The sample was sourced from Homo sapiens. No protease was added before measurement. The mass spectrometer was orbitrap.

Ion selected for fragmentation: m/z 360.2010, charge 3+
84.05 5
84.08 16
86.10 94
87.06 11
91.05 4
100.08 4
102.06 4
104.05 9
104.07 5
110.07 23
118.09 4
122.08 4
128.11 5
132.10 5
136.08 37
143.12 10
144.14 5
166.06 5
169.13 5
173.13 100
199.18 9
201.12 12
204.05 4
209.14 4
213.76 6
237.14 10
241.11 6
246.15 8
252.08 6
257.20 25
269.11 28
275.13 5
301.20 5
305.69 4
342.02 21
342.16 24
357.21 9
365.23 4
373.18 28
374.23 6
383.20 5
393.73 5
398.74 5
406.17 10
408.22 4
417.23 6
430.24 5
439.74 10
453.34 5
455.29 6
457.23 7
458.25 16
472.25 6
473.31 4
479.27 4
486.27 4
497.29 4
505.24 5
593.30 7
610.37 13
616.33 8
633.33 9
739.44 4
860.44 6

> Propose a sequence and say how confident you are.
1. SLMHHVKNI (0.99)

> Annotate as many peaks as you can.
84.08: imm. K-NH3; 86.10: imm. L/I; 87.06: imm. N; 104.05: imm. M; 110.07: imm. H; 132.10: y(1); 173.13: a(2); 201.12: b(2); 209.14: int HV-CO; 237.14: int HV; 241.11: int MH-CO; 246.15: y(2); 269.11: int MH; 275.13: int HH; 305.69: y(5)++; 357.21: y(3)-NH3; 365.23: int HVK; 406.17: int MHH; 408.22: b(7)-H2O++; 417.23: b(7)++; 439.74: y(7)++; 473.31: y(4); 479.27: int HVKN; 505.24: int MHHV; 610.37: y(5)